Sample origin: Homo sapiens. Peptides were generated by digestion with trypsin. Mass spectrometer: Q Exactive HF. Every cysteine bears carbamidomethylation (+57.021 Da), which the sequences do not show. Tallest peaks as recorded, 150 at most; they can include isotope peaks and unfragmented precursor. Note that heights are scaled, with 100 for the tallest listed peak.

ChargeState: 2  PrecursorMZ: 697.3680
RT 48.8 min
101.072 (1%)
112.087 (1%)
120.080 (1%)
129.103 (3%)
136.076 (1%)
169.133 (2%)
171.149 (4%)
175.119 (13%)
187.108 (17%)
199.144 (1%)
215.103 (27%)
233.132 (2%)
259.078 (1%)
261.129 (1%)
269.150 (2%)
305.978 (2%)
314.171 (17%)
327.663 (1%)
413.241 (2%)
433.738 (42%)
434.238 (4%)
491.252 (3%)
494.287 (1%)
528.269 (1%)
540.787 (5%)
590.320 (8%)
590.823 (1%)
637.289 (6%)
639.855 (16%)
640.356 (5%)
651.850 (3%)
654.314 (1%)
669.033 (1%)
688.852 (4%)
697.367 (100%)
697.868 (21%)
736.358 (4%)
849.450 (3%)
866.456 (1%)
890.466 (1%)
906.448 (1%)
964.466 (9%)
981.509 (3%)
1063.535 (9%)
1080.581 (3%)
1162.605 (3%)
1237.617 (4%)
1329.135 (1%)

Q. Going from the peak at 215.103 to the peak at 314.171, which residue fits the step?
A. The gap comes to 99.068. The residue that fits is valine (V), residue mass 99.068.

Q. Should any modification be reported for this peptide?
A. No modifications to list.

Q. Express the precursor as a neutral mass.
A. 1392.721 Da, obtained as 2 × (m/z − 1.00728).

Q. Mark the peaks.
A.
175.119: y1 +R
494.287: y3 +YR
654.314: y4 +C
433.738: y6++ +LV
981.509: y7 +D
491.252: y7++
540.787: y8++ +V
590.320: y9++ +V
639.855: y10++ +V
215.103: b2 +DV
314.171: b3 +V
413.241: b4 +V
528.269: b5 +D
637.289: y4-NH3
736.358: y5-NH3
849.450: y6-NH3
964.466: y7-NH3
1063.535: y8-NH3
1162.605: y9-NH3
187.108: a2
688.852: precursor-NH3++
697.367: precursor++
171.149: internal-VV-CO
199.144: internal-VV
112.087: imm(R-NH3)
136.076: imm(Y)
434.238: y6++ M+1
590.823: y9++ M+1
640.356: y10++ M+1
697.868: precursor++ M+1

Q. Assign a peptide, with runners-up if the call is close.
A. {"DVVVDLVCYRR": "almost certain, 99%"}

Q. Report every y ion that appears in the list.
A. y1, y3, y4, y6, y7, y8, y9 and y10.